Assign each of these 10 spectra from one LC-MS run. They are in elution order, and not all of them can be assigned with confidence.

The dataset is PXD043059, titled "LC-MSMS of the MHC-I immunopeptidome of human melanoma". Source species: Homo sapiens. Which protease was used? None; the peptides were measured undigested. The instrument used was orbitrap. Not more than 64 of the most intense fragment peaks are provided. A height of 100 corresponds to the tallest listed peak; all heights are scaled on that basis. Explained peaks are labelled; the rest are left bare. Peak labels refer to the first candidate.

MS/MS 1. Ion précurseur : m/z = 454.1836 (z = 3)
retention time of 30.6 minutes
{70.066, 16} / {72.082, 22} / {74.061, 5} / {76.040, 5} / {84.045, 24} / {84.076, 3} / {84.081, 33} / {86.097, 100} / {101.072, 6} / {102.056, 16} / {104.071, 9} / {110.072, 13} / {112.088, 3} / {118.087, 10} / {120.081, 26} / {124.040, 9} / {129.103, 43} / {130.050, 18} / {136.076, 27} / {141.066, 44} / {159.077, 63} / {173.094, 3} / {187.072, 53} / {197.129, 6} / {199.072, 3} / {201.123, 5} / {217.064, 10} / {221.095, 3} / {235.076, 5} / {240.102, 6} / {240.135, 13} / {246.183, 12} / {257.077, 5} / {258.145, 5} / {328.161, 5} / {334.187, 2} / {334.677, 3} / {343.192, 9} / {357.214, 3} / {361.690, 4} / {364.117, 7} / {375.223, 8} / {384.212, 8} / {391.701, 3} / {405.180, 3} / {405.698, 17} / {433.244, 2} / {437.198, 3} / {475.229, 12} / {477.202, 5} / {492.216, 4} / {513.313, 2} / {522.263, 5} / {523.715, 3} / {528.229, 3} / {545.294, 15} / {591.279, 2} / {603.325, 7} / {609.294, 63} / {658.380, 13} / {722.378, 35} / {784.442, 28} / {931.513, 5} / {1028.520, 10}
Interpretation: unidentified
Neutral mass: 1359.529 Da

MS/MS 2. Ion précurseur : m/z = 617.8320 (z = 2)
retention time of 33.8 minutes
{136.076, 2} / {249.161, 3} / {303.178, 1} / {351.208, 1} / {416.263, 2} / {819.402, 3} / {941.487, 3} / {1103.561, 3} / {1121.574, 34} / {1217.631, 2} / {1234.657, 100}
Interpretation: no peptide assigned
Neutral mass: 1233.649 Da

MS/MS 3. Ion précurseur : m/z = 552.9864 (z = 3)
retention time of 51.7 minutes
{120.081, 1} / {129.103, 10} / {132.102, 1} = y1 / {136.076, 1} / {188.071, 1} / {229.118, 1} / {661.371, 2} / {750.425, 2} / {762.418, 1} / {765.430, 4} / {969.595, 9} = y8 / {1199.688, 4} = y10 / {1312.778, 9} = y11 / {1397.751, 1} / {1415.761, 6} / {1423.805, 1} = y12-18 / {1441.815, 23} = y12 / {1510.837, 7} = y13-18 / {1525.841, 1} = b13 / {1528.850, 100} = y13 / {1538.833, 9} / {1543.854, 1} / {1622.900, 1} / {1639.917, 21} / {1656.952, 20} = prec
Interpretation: KSEITELRRNVQAL
Probability correct: 90%
Next best: none close
Neutral mass: 1655.937 Da

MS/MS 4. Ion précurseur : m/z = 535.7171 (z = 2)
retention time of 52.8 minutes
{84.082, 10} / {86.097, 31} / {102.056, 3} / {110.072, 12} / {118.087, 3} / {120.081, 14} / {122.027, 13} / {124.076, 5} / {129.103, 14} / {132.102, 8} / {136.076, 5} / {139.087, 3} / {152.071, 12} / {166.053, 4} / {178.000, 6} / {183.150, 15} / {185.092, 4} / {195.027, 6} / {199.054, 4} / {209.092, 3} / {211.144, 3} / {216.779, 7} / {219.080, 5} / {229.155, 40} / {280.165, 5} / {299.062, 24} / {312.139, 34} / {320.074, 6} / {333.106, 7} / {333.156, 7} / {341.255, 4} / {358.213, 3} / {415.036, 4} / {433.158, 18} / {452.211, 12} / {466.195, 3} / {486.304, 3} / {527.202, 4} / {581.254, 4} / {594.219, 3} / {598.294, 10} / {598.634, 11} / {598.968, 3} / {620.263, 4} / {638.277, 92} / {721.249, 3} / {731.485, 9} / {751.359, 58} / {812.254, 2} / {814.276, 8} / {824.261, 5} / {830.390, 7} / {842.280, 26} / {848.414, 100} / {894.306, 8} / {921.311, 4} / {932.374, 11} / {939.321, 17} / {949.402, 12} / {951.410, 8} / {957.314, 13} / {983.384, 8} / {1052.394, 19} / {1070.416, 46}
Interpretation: unknown
Neutral mass: 1069.420 Da

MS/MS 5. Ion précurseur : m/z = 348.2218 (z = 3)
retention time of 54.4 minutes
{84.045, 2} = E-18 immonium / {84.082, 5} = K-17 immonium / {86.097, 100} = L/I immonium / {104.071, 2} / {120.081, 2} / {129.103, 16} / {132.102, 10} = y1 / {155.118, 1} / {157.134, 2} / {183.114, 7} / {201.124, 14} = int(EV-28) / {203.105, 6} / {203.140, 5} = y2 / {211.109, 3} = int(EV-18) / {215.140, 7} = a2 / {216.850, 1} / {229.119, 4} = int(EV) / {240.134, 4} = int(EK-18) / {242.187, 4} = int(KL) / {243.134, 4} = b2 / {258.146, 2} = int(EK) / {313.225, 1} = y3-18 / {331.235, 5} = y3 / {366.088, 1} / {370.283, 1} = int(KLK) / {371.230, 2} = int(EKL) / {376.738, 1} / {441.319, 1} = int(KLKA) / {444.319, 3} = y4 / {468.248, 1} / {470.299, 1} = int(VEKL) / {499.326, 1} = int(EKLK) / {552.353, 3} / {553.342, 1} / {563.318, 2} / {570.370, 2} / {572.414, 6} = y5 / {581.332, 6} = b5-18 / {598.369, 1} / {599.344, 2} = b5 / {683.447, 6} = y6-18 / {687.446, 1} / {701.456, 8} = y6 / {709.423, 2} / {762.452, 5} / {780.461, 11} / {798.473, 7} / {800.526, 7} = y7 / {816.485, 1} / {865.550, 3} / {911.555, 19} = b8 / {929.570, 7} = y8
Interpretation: IEVEKLKAI
Probability correct: 99%
Next best: none close
Neutral mass: 1041.644 Da

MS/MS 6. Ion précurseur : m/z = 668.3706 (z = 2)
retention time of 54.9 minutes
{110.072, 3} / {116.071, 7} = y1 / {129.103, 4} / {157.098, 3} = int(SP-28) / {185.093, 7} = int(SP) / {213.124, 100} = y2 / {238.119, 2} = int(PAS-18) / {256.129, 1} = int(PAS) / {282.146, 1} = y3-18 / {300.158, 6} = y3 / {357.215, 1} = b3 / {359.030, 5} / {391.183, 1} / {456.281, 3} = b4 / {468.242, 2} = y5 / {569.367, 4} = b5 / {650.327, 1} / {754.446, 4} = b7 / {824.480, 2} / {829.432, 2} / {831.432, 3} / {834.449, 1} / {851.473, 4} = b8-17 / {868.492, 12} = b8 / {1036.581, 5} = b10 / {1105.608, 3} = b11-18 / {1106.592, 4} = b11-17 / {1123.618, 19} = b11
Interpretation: KDIVINANPASPP
Probability correct: 99%
Next best: none close
Neutral mass: 1334.727 Da

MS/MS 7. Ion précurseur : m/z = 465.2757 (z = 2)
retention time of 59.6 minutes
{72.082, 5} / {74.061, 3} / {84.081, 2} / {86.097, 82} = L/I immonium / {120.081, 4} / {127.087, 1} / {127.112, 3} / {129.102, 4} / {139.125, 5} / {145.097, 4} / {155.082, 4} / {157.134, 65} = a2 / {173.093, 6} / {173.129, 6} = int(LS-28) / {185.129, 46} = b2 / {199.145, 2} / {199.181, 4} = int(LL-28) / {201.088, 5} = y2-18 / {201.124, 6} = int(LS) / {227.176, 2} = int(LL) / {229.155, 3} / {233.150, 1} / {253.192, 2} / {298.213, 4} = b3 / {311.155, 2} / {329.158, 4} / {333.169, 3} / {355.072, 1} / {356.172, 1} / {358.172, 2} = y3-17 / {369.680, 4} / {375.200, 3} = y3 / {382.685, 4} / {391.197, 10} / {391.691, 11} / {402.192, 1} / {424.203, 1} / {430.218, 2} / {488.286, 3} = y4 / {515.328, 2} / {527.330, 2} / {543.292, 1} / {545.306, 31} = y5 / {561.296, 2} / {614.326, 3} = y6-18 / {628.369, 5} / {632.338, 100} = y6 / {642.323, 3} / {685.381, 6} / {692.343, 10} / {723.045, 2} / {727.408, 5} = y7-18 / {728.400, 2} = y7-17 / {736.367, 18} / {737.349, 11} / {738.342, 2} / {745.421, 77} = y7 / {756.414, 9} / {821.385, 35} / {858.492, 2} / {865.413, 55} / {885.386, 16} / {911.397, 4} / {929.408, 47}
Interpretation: ALLSGLREA
Probability correct: 98%
Next best: none close
Neutral mass: 928.537 Da

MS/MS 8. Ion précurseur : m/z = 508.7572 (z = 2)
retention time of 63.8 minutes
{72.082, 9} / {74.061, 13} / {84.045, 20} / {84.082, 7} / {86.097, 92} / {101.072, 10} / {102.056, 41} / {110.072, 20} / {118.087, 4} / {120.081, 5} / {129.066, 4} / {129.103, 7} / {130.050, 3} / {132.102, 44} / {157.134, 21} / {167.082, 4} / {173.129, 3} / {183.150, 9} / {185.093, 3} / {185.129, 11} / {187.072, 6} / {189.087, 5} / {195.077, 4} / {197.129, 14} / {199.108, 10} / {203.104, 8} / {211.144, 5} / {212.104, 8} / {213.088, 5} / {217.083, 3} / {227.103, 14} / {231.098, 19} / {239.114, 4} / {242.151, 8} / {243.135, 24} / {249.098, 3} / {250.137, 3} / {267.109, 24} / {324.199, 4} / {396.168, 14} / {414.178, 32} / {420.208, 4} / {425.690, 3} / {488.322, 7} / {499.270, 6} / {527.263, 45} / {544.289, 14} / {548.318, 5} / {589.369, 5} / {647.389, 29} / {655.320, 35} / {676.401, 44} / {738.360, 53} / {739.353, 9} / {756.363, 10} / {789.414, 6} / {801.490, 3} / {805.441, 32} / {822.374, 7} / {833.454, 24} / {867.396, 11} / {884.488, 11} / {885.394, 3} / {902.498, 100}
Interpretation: unknown
Neutral mass: 1015.500 Da

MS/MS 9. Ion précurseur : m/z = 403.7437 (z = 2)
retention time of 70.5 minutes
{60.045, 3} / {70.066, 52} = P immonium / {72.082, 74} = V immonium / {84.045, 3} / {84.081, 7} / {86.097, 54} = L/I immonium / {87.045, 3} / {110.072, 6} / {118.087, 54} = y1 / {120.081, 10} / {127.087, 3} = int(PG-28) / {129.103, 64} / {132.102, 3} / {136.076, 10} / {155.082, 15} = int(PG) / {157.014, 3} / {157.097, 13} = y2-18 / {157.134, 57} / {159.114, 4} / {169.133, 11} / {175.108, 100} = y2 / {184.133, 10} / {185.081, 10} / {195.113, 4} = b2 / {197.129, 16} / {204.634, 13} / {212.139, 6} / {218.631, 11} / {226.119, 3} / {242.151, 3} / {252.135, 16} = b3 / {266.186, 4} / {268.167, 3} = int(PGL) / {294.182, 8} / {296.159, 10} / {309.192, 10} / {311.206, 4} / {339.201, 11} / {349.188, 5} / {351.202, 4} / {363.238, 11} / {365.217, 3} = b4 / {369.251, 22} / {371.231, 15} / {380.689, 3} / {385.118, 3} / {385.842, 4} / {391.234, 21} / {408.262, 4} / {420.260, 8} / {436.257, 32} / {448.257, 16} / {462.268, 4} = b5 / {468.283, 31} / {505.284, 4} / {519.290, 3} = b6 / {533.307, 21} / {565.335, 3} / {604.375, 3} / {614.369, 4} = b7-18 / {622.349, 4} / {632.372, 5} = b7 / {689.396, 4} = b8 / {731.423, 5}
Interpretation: PPGLPGIGV
Probability correct: 95%
Next best: none close
Neutral mass: 805.473 Da

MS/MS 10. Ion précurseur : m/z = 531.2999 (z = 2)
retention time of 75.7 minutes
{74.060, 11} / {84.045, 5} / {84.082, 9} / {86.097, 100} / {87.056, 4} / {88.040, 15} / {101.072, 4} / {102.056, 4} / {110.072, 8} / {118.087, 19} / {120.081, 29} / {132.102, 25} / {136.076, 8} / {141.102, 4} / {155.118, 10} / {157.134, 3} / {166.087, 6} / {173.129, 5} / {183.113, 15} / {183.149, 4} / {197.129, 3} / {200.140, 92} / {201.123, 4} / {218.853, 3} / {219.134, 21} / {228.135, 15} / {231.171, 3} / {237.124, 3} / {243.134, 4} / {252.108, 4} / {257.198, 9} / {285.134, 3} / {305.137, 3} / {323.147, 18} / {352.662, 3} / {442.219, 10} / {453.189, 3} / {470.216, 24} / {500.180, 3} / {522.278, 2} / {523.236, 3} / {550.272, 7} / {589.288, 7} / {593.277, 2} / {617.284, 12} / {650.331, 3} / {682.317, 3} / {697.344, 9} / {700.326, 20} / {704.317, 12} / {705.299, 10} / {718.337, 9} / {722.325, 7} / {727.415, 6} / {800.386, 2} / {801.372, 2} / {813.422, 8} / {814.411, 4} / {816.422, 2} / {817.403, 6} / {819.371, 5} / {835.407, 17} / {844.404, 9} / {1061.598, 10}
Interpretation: no peptide assigned
Neutral mass: 1060.585 Da